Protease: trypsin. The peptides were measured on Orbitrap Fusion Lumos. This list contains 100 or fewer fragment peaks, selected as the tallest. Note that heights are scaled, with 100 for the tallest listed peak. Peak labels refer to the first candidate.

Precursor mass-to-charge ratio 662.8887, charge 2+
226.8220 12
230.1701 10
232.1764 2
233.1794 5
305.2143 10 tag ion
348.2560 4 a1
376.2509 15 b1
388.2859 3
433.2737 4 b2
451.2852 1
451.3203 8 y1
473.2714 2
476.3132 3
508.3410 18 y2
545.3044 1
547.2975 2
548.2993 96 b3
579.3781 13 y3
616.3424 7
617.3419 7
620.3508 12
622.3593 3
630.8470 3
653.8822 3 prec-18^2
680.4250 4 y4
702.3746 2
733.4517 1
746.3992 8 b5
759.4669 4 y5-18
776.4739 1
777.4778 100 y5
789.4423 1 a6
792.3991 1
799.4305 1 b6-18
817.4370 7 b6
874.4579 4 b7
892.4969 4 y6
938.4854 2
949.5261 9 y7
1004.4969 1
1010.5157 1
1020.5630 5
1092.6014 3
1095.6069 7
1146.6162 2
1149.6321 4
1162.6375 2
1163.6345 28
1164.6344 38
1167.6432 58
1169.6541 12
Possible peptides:
- [+304.2071]-AGDPTAGK[+304.2071] | confident
Modifications: a TMTpro tag on the N-terminus and a TMTpro tag on K8 | Calculated monoisotopic mass: 1323.7644 Da | Explained intensity: 56% | Cleavages seen: 7 of 7 | Order not shown by the fragments: none